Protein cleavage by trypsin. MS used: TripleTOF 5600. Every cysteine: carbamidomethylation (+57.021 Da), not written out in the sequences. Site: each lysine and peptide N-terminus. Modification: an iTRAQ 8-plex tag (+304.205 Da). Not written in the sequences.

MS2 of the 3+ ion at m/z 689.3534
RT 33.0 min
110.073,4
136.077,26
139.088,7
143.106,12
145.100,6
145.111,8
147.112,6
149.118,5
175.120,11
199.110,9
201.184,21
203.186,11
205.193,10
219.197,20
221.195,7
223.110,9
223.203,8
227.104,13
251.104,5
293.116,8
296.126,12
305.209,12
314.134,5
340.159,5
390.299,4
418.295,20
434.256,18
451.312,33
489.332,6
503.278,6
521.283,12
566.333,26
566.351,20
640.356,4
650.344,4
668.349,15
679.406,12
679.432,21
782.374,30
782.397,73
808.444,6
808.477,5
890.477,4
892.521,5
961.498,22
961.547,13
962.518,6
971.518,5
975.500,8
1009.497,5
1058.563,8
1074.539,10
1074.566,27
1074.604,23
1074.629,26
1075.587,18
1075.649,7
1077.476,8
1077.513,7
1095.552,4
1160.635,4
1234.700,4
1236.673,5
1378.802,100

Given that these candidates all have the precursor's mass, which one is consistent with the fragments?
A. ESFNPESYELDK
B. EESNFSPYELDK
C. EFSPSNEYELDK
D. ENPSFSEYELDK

Answer: A (ESFNPESYELDK). The b and y ions that match come to 10 for A, 6 for B, 7 for C and 6 for D.

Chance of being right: 99%
Peaks accounted for: Imm-Y = 136.08, PES-H2O internal = 296.13, tag ion = 305.21, PES internal = 314.13, b1+ = 434.26, y1+ = 451.31, b2-H2O+ = 503.28, b2+ = 521.28, y2+ = 566.35, a3+ = 640.36, b3-H2O+ = 650.34, b3+ = 668.35, y3+ = 679.43, b4+ = 782.40, y4+ = 808.48, y5+ = 971.52, y6+ = 1058.56, b7-H2O+ = 1077.51